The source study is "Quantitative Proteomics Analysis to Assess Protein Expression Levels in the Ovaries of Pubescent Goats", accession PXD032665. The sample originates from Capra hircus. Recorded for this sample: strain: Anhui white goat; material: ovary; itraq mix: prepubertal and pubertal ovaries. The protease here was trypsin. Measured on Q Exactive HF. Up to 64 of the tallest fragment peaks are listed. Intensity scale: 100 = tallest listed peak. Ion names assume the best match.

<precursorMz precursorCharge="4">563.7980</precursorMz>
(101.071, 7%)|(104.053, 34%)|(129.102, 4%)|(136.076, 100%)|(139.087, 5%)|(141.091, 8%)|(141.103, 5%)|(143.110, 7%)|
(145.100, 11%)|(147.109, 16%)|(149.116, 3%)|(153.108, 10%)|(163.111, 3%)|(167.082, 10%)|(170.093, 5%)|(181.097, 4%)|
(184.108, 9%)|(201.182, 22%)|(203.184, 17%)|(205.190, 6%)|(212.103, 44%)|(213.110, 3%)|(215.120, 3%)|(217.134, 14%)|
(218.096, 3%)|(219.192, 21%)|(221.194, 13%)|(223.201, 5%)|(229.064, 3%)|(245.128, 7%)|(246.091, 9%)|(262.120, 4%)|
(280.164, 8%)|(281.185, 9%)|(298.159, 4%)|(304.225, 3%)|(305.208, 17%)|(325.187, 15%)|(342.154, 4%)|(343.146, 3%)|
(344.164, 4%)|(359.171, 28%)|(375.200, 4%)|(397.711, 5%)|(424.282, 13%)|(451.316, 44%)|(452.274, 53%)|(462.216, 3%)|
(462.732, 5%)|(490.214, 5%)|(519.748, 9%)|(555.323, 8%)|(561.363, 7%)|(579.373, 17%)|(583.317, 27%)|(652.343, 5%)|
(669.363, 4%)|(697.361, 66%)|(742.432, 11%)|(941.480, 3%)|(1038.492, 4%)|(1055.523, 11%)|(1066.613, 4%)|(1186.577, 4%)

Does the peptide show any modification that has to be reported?
Yes, the peptide has an iTRAQ 8-plex tag on the N-terminus and an iTRAQ 8-plex tag on K13.

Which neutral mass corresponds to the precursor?
First m/z − 1.00728, then × 4: 2251.163 Da.

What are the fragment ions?
imm(Q) = 101.071, imm(M) = 104.053, imm(Y) = 136.076, int(NP-28) = 184.108, int(NP) = 212.103, int(PF-28) = 217.134, int(MN-28) = 218.096, int(PF) = 245.128, int(MN) = 246.091, tag ion = 305.208, int(PNL) = 325.187, int(NPF) = 359.171, a1 = 424.282, y1 = 451.316, b1 = 452.274, a2 = 555.323, y2-18 = 561.363, y2 = 579.373, b2 = 583.317, a3 = 669.363, b3 = 697.361, y3 = 742.432, b5 = 941.480, b6-17 = 1038.492, b6 = 1055.523, y6 = 1066.613

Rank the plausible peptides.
{"(itraq8)-FMNPFNMPNLYQK(itraq8)": "firm, 99%"}

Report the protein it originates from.
Stress-induced-phosphoprotein 1 (STIP1, A0A452E5N4), residues 124 to 136; it is shared, with other genes numbering 1.